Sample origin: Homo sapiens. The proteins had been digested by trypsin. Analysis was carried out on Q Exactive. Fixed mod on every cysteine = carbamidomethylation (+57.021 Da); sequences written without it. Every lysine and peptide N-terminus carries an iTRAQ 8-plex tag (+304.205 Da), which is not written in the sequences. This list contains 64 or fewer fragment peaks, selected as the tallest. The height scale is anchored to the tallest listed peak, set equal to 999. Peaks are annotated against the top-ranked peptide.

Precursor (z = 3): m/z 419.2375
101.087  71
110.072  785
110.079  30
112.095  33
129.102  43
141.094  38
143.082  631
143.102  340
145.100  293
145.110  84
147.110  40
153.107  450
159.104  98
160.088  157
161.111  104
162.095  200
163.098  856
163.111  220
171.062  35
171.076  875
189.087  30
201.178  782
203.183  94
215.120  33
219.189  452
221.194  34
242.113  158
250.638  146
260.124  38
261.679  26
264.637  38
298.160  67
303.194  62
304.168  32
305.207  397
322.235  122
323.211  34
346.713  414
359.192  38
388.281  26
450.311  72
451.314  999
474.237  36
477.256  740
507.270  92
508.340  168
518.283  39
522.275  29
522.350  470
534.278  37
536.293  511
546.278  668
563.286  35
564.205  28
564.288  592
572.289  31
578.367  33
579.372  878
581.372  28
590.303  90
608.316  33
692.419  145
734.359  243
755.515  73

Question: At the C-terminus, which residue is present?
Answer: K, that is, lysine.

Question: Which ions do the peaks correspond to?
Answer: {"451.314": "y1", "522.350": "y2", "261.679": "y2^2", "579.372": "y3", "692.419": "y4", "346.713": "y4^2", "477.256": "b2", "564.288": "b3", "734.359": "b5", "546.278": "b3-H2O", "536.293": "a3", "242.113": "int(P(+15.99)GA)", "305.207": "tag ion"}

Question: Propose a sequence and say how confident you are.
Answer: DGSP(+15.99)GAK - 90%